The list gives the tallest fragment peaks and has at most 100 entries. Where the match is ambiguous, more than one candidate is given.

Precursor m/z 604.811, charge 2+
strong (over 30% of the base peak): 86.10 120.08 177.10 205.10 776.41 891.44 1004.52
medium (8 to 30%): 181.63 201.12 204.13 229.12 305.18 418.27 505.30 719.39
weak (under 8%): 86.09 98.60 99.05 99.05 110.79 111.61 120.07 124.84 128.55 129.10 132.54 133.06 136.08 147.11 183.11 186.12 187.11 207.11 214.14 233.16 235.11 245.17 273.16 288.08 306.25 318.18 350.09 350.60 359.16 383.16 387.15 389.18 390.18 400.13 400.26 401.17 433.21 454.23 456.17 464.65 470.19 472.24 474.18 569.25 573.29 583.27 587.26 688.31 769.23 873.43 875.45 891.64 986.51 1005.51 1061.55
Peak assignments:
147.11,y_1 +K
204.13,y_2 +G
305.18,y_3 +T
418.27,y_4 +L
505.30,y_5 +S
719.39,y_7 +DV
776.41,y_8 +G
891.44,y_9 +D
1004.52,y_10 +L
205.10,b_2 +GF
318.18,b_3 +L
433.21,b_4 +D
129.10,y_1-H2O
186.12,y_2-H2O
187.11,y_2-NH3
400.26,y_4-H2O
873.43,y_9-H2O
986.51,y_10-H2O
177.10,a_2
183.11,SL-H2O internal
201.12,SL internal
229.12,LD internal
288.08,DGD internal
359.16,GDVS internal
387.15,DGDV internal
401.17,LDGD internal
86.10,immonium L/I
120.08,immonium F
Candidate: GFLDGDVSLTGK
Confidence in the match: 0.99
Modified residues: none
Molecular formula: C53H85N13O19
Calculated monoisotopic mass: 1207.6085 Da
Share of listed intensity explained: 83%
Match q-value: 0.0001
Observed mass: 1207.607 Da
Specificity: one end was not made by the enzyme

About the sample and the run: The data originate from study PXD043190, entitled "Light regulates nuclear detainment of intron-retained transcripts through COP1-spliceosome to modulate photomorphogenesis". The origin of the sample is Arabidopsis thaliana. Sample details: genotype: DCS1 overexpression (YFP tag); treatment: immunoprecipitation bait DCS1 (YFP tag). Digest: trypsin. Fragmentation by HCD; spectra measured on Orbitrap Fusion.